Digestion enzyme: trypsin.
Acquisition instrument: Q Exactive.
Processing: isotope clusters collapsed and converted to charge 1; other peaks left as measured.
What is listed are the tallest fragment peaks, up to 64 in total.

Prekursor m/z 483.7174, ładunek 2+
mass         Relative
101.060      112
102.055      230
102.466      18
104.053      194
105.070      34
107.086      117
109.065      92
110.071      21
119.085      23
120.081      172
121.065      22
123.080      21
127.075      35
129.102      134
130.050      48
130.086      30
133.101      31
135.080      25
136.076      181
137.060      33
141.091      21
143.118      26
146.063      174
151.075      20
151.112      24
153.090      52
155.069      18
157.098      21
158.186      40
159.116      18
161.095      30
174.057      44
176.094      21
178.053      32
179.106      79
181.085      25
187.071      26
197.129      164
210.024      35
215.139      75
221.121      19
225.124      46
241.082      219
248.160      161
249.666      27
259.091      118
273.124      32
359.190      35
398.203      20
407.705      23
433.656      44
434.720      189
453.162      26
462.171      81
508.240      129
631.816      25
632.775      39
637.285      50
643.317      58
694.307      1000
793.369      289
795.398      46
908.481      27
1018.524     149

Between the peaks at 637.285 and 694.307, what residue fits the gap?
The two peaks differ by 57.022; this matches glycine (G), residue mass 57.021.

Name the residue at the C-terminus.
Lysine, symbol K.

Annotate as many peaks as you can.
102.055 imm. E
104.053 imm. M
129.102 y1-H2O
130.086 y1-NH3
146.063 a1
174.057 b1
248.160 y2
273.124 b2
359.190 y3-H2O
508.240 y4
637.285 y5
694.307 y6
793.369 y7

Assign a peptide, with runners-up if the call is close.
(ac)-MVGEMETK
Assignment confidence: 0.99

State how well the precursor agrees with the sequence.
A theoretical m/z of 483.7172 puts the error at +0.5 ppm.

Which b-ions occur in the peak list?
b1 and b2.

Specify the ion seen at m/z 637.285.
The signal at m/z 637.285 corresponds to y5, namely the last 5 residues (EMETK), charge 1+.